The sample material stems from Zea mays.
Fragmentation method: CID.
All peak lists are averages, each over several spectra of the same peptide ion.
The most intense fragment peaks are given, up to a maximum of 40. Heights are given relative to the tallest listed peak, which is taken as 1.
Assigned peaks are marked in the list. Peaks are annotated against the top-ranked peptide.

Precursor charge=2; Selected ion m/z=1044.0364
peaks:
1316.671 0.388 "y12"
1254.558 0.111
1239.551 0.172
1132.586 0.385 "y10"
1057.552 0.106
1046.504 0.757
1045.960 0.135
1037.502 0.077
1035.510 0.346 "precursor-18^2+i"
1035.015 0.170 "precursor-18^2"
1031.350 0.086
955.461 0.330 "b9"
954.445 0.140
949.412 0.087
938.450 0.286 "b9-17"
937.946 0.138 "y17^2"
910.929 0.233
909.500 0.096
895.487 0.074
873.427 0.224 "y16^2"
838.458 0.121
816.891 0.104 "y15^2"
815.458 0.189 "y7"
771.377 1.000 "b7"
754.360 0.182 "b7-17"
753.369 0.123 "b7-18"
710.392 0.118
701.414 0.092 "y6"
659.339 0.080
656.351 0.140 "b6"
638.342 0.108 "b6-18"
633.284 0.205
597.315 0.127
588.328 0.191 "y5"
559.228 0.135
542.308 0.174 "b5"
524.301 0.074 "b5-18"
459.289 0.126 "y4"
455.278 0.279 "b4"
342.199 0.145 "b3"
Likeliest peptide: VLELSNDPSPGYNIEQLAK
Estimated confidence: 99%
Could also be: n/a
Mods: none
Backbone bonds with an ion: 11 of 18
Stretches of unproven order: V1-L2, P8-S9, P10-Y12, Q16-K19